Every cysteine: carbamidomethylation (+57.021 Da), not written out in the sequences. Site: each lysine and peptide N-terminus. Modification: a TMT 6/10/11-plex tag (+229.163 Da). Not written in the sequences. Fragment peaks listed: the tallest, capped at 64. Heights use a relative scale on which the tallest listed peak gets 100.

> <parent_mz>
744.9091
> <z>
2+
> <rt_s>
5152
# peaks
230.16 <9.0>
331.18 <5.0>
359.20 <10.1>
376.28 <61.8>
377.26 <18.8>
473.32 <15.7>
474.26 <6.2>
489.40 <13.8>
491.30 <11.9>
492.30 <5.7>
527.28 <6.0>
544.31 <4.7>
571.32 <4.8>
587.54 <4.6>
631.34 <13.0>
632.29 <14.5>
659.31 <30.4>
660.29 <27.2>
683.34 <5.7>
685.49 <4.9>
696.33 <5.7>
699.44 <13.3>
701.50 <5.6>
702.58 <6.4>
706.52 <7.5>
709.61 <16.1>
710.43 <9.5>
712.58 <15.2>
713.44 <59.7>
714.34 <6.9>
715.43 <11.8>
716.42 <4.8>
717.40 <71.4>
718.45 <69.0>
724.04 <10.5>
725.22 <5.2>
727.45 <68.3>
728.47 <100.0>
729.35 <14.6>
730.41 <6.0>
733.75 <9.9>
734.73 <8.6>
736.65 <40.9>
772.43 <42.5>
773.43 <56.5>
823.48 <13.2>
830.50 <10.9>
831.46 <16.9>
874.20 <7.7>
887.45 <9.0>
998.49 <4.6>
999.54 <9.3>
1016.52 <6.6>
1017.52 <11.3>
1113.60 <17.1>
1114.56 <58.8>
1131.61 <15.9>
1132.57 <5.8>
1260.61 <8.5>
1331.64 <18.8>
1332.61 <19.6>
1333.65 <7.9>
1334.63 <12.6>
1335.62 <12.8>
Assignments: 376.28 -> y1 +K | 491.30 -> y2 +D | 717.40 -> y4 +PE | 830.50 -> y5 +L | 1016.52 -> y6 +W | 359.20 -> b1 +E | 659.31 -> b3 +NW | 772.43 -> b4 +L | 998.49 -> b6 +PE | 1113.60 -> b7 +D | 699.44 -> y4-H2O | 999.54 -> y6-NH3 | 331.18 -> a1 | 631.34 -> a3 | 473.32 -> b2 or y2-H2O | 377.26 -> y1 iso1
Peptide call: ENWLPEDK (confidence 0.99)
Mods: only the fixed ones | Precursor error: +0.7 ppm | Backbone bonds with an ion: 6 of 7 | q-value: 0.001 | Taxon: Homo sapiens | Residues whose order the peaks leave open: P5-E6

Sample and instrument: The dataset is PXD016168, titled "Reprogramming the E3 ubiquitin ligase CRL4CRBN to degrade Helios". Derived from Homo sapiens. Sample conditions: run type: fraction series; strain: Jurkat; material: cells; health: T-cell acute lymphoblastic leukemia cell line; time: 4 hours; tmt channels: vehicle (DMSO) x3, ALV1 1 µM, ALV2 1 µM; fraction: 5. The proteins were cleaved with trypsin. Instrument used: Orbitrap Fusion Lumos. Fragmentation used: CID. Fragments were measured at unit resolution, so match them within 0.5 m/z.